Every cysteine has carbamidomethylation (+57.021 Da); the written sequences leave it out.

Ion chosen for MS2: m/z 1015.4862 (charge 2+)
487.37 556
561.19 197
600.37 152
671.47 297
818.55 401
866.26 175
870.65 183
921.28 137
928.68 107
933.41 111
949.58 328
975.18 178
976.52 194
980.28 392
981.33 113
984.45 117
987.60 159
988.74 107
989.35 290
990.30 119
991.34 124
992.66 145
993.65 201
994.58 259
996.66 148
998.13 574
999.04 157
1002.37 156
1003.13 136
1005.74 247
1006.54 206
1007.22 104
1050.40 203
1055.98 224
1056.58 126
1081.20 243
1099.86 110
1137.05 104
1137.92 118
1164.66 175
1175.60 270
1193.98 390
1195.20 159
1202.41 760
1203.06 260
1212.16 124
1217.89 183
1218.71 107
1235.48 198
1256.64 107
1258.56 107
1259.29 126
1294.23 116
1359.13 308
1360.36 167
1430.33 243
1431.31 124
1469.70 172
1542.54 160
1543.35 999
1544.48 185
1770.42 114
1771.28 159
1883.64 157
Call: (+42.01)-M(+15.99)EELSM(+15.99)ANTMFALNLLK
Match probability: 99%
Other possibilities: none close
Theoretical neutral mass: 2028.9570 Da
Error: +0.4 ppm
Matched intensity: 42%
Taxon: Mus musculus
Measured neutral mass: 2028.958 Da
Residues whose order the peaks leave open: M1-L4, S5-M6, N14-L16
Assignments: 1543.35 is b13; 487.37 is y4; 818.55 is y7; 980.28 is b8; 949.58 is y8; 1359.13 is b11; 671.47 is y6; 1081.20 is b9; 1430.33 is b12; 1050.40 is y9; 1235.48 is y11; 561.19 is b4; 1544.48 is b13 isotope; 1164.66 is y10; 866.26 is b7; 1469.70 is y13; 1883.64 is b16; 600.37 is y5; 1431.31 is b12 isotope; 1212.16 is b10; 981.33 is b8 isotope

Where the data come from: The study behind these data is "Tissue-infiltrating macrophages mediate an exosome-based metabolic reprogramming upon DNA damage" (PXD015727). Source organism: Mus musculus. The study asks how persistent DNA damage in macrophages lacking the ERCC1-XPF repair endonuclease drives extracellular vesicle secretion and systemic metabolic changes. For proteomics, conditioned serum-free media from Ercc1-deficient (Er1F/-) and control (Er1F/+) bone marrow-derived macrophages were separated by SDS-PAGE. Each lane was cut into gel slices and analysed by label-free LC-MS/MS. Conditions of this sample: run type: fraction series; material: bone marrow-derived macrophage conditioned medium; medium: serum-free medium; time: 24 hours culture; extract: SDS-PAGE gel slices, in-gel trypsin digest. Enzyme used for proteolysis: trypsin. MS/MS acquired on LTQ Orbitrap. The fragment scans are low resolution (about ±0.5 m/z).